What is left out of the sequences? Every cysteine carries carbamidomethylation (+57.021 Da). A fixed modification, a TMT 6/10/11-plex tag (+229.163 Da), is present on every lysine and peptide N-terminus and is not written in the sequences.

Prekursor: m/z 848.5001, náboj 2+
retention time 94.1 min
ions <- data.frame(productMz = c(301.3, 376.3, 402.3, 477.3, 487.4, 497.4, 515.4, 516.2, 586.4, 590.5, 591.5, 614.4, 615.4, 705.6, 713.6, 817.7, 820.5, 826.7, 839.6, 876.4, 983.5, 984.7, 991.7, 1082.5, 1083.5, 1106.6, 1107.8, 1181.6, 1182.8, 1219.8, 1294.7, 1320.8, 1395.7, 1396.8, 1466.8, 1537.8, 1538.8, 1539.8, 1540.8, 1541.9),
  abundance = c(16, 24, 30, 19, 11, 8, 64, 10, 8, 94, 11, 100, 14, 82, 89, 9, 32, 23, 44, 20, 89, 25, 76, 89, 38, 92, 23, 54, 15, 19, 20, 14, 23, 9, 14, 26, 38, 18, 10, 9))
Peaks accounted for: 376.3: y1, 477.3: y2, 590.5: y3, 705.6: y4, 820.5: y5, 983.5: y6, 1082.5: y7, 1181.6: y8, 1294.7: y9, 1395.7: y10, 301.3: b1, 402.3: b2, 515.4: b3, 614.4: b4, 713.6: b5, 876.4: b6, 991.7: b7, 1106.6: b8, 1219.8: b9, 1320.8: b10, 497.4: b3-H2O, 487.4: a3, 586.4: a4, 839.6: precursor-H2O²⁺, 516.2: b3 iso1, 591.5: y3 iso1, 615.4: b4 iso1, 1083.5: y7 iso1, 1182.8: y8 iso1, 1396.8: y10 iso1
Candidate sequences: {"ATLVVYDDLTK": 0.99}
Modified residues: only the fixed ones
Calculated mass: 1694.9860 Da
Mass error: -0.2 ppm
Cleavages seen: 10 of 10
Protein match: ATP synthase subunit alpha (atpA, B1X3Y6)
Protein positions: 256-266
Measured neutral mass: 1694.986 Da
Residues the ladder does not order: none

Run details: The biological source of the sample is Paulinella chromatophora. Conditions of this sample: material: cells; channels: 10 differential centrifugation fractions plus whole cell lysate. Peptides were produced with trypsin as the protease. Fragmentation by CID; spectra measured on Orbitrap Fusion Lumos. MS2 resolution: low (0.5 m/z tolerance).